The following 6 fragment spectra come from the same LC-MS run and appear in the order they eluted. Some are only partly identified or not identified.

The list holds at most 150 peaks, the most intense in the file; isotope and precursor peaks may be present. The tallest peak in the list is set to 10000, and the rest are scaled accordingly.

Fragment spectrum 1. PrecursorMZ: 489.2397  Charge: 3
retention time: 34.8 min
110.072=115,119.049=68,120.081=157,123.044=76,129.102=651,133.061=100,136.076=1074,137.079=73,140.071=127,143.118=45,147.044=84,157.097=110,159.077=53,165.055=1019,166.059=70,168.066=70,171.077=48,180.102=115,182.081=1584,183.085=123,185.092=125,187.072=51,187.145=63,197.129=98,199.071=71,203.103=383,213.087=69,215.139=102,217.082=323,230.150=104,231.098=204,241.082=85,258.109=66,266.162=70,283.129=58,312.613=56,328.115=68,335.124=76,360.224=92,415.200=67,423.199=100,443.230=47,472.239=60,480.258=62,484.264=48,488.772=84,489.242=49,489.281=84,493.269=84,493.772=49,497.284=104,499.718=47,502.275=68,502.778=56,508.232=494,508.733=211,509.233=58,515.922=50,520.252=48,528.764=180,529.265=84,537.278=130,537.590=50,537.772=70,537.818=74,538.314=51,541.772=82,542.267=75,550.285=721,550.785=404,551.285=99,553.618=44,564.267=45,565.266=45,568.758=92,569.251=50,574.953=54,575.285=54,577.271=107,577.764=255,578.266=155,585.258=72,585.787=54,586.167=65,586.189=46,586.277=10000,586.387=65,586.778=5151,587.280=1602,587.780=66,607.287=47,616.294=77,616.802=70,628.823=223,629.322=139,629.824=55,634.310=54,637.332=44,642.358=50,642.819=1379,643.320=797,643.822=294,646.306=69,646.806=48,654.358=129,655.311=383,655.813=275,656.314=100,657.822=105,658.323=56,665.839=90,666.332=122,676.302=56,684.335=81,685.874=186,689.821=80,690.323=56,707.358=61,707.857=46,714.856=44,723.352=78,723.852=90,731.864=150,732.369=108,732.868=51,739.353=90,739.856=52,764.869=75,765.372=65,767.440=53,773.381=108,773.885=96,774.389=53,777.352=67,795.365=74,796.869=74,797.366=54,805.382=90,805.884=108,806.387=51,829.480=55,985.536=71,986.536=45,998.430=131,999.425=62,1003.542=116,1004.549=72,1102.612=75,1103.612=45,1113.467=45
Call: GVGERTREGNDLY, probability 0.90
Modifications: none
Source protein: ATP synthase F(1) complex subunit beta, mitochondrial (ATP5F1B, P06576)
Neutral mass: 1464.697 Da
Peak identities: 182.081 y1 | 655.311 y11 2+ | 157.097 b2 | 443.230 b8 2+ | 528.764 b10 2+ | 586.277 b11 2+ | 642.819 b12 2+ | 646.306 y11-H2O 2+ | 520.252 b10-NH3 2+ | 577.271 b11-H2O 2+ | 577.764 b11-NH3 2+ | 634.310 b12-NH3 2+ | 129.102 a2 | 489.242 prec 3+ | 159.077 internal GE-CO | 187.072 internal GE | 136.076 Imm-Y | 137.079 Imm-Y M+1 | 183.085 y1 M+1 | 529.265 b10 2+ M+1 | 578.266 b11-NH3 2+ M+1 | 586.778 b11 2+ M+1 | 587.280 b11 2+ M+2 | 587.780 b11 2+ M+3 | 643.320 b12 2+ M+1 | 643.822 b12 2+ M+2 | 646.806 y11-H2O 2+ M+1 | 655.813 y11 2+ M+1 | 656.314 y11 2+ M+2

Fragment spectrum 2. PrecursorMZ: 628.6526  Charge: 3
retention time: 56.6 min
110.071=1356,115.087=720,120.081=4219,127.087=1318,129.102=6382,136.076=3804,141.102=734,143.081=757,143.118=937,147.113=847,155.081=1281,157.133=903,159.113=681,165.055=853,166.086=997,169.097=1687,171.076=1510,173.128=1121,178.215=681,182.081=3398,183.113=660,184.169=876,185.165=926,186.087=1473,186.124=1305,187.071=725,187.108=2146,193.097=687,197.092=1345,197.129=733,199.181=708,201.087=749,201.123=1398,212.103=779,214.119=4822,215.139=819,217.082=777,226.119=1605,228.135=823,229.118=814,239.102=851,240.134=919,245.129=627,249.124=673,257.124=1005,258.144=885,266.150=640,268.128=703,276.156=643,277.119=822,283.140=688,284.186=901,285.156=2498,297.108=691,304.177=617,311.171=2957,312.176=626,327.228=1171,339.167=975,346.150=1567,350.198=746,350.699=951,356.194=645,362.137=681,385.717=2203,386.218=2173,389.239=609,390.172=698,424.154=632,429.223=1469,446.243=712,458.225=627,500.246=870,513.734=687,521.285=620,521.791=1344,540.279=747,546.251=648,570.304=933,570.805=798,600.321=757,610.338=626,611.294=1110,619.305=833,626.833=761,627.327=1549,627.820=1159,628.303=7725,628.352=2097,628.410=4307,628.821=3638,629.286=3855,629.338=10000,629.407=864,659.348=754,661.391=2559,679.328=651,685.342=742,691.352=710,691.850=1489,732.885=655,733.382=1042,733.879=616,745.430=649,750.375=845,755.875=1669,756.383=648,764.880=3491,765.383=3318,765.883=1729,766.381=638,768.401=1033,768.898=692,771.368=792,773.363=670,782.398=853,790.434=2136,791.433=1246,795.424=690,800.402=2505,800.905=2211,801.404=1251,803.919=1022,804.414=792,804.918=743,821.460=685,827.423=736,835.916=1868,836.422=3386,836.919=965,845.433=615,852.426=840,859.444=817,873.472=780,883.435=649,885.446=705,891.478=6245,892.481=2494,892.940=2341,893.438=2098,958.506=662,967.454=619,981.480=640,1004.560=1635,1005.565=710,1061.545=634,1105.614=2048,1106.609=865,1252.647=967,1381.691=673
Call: not identified
Neutral mass: 1882.936 Da

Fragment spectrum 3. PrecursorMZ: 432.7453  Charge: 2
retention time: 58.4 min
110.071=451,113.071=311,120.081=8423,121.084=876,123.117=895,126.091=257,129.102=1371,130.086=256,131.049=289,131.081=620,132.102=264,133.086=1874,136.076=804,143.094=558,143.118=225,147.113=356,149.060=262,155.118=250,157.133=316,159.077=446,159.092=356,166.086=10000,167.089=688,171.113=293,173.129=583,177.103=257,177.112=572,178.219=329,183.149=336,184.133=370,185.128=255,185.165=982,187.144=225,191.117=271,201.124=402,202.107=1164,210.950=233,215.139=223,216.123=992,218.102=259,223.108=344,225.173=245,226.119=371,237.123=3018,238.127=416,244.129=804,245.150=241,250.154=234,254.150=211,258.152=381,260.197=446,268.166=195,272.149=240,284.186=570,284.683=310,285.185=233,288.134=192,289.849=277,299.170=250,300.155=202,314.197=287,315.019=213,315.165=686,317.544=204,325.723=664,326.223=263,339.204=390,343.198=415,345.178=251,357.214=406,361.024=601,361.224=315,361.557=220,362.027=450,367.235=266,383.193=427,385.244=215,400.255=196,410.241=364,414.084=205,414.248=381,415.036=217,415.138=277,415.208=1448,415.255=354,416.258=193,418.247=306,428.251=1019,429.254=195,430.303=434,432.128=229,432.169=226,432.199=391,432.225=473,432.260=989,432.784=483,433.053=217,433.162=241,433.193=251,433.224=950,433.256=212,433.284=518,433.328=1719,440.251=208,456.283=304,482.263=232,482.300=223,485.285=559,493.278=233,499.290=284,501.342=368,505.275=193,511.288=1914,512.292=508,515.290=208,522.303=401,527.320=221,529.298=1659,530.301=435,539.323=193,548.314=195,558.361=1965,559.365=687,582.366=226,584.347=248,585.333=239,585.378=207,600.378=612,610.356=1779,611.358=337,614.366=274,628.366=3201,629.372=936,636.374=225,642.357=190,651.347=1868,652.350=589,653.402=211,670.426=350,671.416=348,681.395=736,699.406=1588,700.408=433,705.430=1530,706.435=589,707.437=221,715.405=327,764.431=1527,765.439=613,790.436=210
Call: KDLATVAF, probability 0.95
Modifications: none
Source protein: C-terminal-binding protein 2 (CTBP2, P56545)
Neutral mass: 863.476 Da
Peak identities: 166.086 y1 | 237.123 y2 | 244.129 b2 | 357.214 b3 | 428.251 b4 | 529.298 b5 | 628.366 b6 | 699.406 b7 | 226.119 b2-H2O | 339.204 b3-H2O | 410.241 b4-H2O | 511.288 b5-H2O | 610.356 b6-H2O | 681.395 b7-H2O | 400.255 a4 | 143.118 internal VA-CO | 157.133 internal LA-CO | 171.113 internal VA | 173.129 internal TV-CO | 185.128 internal LA | 201.124 internal TV | 300.155 internal DLA | 343.198 internal ATVA | 385.244 internal LATV | 120.081 Imm-F | 121.084 Imm-F M+1 | 167.089 y1 M+1 | 238.127 y2 M+1 | 429.254 b4 M+1 | 512.292 b5-H2O M+1 | 530.301 b5 M+1 | 611.358 b6-H2O M+1 | 629.372 b6 M+1 | 700.408 b7 M+1
Probably co-isolated: GTFGAGLLK, charge 2, m/z 432.25; its peaks: 147.113 y1 | 159.077 b2 | 260.197 y2 | 430.303 y4 | 501.342 y5 | 558.361 y6 | 705.430 y7

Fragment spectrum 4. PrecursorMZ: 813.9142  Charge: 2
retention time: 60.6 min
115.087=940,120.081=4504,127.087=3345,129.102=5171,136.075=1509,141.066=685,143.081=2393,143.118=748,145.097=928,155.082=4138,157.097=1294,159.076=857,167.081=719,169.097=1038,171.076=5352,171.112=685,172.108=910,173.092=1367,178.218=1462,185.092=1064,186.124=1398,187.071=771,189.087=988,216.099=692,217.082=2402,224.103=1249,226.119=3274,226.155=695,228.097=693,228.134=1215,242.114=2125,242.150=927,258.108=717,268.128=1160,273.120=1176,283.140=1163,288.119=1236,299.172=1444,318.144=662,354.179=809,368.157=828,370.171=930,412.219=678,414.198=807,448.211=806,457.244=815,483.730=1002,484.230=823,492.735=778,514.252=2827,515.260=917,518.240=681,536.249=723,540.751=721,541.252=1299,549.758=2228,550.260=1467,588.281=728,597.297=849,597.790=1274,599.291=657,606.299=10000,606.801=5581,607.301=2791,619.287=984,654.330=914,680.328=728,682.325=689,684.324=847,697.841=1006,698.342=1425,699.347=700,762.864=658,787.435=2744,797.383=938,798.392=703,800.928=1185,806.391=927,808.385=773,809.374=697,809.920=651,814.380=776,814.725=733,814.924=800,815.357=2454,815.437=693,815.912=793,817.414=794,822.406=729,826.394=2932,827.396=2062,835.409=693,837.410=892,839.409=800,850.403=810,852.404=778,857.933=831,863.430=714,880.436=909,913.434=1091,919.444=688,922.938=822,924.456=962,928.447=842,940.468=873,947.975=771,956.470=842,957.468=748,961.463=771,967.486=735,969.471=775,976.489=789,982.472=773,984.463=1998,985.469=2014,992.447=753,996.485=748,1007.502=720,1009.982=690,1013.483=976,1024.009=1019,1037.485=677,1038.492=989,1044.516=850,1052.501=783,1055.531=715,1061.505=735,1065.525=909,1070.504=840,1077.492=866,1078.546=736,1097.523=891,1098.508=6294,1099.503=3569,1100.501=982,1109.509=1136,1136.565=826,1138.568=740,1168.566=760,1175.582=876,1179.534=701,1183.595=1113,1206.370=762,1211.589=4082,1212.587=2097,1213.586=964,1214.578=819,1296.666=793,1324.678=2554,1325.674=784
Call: unidentified
Neutral mass: 1625.814 Da

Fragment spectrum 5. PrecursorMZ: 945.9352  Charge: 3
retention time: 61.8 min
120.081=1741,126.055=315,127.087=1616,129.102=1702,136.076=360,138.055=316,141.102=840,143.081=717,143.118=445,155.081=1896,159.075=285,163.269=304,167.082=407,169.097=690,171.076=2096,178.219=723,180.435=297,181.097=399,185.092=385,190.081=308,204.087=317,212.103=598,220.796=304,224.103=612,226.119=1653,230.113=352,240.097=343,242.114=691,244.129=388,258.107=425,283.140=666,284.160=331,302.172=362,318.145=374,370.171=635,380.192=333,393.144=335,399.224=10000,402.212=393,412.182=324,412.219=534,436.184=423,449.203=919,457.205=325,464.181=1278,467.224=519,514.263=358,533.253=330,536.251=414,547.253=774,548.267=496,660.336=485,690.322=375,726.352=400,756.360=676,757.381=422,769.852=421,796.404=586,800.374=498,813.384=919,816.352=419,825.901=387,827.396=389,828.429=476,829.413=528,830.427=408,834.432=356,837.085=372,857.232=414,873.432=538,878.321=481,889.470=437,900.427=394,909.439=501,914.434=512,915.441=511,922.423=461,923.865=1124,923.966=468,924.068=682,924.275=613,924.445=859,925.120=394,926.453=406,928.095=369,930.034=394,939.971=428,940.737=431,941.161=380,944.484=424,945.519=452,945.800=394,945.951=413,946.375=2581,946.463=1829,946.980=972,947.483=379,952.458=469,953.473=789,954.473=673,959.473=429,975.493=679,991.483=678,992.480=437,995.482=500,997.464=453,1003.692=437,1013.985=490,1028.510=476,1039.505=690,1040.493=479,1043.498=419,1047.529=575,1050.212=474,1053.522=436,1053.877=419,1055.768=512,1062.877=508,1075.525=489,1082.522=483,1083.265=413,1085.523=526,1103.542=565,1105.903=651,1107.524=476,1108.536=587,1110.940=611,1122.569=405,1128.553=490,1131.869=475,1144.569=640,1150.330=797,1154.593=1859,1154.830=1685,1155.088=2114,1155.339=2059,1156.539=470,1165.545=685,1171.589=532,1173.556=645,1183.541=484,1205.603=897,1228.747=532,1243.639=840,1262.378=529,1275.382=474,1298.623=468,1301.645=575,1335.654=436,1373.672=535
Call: unassigned
Neutral mass: 2834.784 Da

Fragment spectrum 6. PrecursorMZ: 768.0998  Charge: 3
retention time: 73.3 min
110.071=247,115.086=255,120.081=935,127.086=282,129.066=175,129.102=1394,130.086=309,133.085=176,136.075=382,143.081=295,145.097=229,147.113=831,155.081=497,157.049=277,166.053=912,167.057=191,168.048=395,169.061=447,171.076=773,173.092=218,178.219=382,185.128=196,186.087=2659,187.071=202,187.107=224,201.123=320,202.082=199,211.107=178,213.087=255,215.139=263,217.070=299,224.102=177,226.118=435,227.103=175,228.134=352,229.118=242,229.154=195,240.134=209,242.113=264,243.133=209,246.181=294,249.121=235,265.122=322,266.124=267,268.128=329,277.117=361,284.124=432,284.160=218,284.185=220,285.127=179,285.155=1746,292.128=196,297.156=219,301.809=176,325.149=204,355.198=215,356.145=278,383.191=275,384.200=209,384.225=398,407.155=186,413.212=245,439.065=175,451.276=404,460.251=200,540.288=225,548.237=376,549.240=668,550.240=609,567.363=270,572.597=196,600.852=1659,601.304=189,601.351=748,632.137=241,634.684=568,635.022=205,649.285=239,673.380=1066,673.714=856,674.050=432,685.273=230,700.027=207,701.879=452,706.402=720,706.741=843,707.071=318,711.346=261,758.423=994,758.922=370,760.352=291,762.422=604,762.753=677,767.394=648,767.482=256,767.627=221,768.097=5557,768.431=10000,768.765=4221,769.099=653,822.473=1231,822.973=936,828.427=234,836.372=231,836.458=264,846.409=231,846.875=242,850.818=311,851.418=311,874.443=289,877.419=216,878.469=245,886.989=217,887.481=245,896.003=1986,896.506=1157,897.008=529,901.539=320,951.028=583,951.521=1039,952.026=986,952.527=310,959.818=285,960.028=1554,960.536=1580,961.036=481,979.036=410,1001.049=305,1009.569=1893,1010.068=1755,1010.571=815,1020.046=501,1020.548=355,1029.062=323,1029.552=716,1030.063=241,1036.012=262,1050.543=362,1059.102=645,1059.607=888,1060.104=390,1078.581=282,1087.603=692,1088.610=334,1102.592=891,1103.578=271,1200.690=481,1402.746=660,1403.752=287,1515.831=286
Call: not identified
Neutral mass: 2301.278 Da

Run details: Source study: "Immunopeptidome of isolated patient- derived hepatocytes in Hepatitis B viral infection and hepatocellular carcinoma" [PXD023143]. The sample comes from Homo sapiens. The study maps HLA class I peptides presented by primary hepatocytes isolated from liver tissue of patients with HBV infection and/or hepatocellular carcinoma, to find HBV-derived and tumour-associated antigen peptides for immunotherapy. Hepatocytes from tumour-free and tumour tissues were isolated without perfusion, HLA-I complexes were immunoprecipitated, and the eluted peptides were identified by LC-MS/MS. Recorded for this sample: extract: HLA-I bound peptides (immunoprecipitation). Enzyme field: none; sample not digested. The fragmentation method was HCD, and the measurements were made on Orbitrap Fusion Lumos.